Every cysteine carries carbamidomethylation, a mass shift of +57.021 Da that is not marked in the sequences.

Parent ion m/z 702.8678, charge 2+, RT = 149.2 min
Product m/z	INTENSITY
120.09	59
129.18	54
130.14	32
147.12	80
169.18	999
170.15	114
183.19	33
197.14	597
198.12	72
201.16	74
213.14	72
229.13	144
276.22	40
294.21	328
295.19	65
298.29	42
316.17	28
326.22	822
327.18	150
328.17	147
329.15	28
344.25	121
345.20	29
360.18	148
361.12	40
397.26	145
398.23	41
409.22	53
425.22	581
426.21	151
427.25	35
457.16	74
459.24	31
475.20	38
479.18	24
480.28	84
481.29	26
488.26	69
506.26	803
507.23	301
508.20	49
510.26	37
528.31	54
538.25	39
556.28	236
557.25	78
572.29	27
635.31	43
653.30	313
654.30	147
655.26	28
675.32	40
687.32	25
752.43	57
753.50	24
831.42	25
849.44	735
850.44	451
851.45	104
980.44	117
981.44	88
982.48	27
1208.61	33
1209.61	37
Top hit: PVEVMPVFPDFK (very strong, 99%)
Modified residues: none | Calculated monoisotopic mass: 1403.7159 Da | Precursor error: +3.7 ppm | Share of listed intensity explained: 76% | Bonds covered: 8 of 11 | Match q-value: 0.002 | Specificity: one end was not made by the enzyme | Stretches of unproven order: P1-V2, P6-F8
Assigned peaks: 169.18 is a2 | 326.22 is b3 | 506.26 is y4 | 849.44 is y7 | 197.14 is b2 | 425.22 is b4 | 850.44 is y7+i | 294.21 is y2 | 653.30 is y5 or b6 | 507.23 is y4+i | 556.28 is b5 | 426.21 is b4+i | 397.26 is a4 | 980.44 is y8 | 981.44 is y8+i | 147.12 is y1 | 557.25 is b5+i | 488.26 is y4-18 | 120.09 is immonium F | 528.31 is a5 | 129.18 is y1-18 | 409.22 is y3 | 298.29 is a3 | 276.22 is y2-18 | 538.25 is b5-18 | 1208.61 is y10 | 831.42 is y7-18

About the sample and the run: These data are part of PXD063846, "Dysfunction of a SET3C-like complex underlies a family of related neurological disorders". Species: Mus musculus. Cleavage enzyme: trypsin. The technique used to fragment the peptides was HCD. The fragment scans are low resolution (about ±0.5 m/z).